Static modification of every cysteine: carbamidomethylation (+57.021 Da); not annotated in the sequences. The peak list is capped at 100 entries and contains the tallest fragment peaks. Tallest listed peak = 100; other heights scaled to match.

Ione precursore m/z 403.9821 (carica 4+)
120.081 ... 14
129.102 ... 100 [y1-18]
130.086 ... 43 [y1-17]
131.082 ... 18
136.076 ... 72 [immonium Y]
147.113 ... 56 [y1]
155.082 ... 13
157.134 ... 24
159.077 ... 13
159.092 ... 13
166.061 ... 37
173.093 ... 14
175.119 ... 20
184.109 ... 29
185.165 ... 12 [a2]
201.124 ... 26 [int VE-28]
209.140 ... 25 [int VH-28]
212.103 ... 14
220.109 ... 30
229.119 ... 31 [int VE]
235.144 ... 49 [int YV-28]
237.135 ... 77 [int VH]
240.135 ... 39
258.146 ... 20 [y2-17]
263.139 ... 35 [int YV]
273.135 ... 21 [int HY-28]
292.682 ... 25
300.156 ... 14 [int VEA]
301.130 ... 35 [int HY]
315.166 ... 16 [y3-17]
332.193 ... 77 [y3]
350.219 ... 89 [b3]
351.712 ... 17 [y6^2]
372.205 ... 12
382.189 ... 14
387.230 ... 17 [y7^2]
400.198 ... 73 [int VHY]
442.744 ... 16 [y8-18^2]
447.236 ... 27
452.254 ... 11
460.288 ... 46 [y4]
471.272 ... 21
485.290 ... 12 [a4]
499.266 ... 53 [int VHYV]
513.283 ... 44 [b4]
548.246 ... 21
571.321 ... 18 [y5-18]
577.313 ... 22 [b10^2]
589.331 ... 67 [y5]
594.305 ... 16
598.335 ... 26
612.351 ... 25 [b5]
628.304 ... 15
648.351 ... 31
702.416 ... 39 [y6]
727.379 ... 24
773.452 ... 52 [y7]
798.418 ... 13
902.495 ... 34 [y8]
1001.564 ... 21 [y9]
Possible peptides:
1. IVHYVVEALEKGQK: 99%
Calculated monoisotopic mass: 1611.8984 Da
Matched intensity: 72%
From protein: Titin (TTN, Q8WZ42)
Residues: 27333-27346
Organism: Homo sapiens
Observed mass: 1611.899 Da

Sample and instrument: The material is from Homo sapiens. Recorded for this sample: clinical group: histologically normal; time: fetal; material: heart; extract: basic reversed-phase peptide fractionation; method: basic reversed-phase fractionation, LTQ Orbitrap Elite; fraction: 13. Protease for the digest: trypsin. These are HCD spectra.